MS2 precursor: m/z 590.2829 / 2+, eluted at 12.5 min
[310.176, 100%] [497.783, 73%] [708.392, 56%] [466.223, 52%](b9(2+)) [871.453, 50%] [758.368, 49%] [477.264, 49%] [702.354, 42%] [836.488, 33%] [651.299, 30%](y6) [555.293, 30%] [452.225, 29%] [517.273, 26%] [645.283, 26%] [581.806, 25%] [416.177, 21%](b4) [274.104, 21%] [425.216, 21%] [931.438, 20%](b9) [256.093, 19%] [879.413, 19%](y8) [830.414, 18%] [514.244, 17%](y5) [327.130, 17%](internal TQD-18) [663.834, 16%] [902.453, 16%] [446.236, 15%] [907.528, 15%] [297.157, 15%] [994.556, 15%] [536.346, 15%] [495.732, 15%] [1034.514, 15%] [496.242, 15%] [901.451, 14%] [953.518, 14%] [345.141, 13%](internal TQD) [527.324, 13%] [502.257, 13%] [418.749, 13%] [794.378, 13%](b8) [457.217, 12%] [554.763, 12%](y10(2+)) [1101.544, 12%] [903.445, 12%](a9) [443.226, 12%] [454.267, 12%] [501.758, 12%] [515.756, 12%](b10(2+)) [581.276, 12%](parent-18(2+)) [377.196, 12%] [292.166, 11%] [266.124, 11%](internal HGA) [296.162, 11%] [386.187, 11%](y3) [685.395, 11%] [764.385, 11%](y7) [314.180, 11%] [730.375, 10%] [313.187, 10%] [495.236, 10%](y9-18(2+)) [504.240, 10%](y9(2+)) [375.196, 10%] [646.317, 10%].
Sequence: ATQDIHGAHVM
Assignment confidence: 0.99
Lower-ranked matches: none found
Modified residues: none
Chemical formula: C49H78N16O16S
Calculated monoisotopic mass: 1178.5502 Da
Precursor error: +0.9 ppm
Matched intensity: 23%
Cleavages seen: 9 of 10
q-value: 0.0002
Organism: Myxococcus xanthus
Precursor neutral mass: 1178.551 Da
Cleavage: one end was not made by the enzyme

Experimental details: Derived from Myxococcus xanthus DK 1622. Conditions of this sample: strain: DK1622 background; material: cells. The protease used was trypsin. Instrument and fragmentation method: Orbitrap Exploris 480, HCD.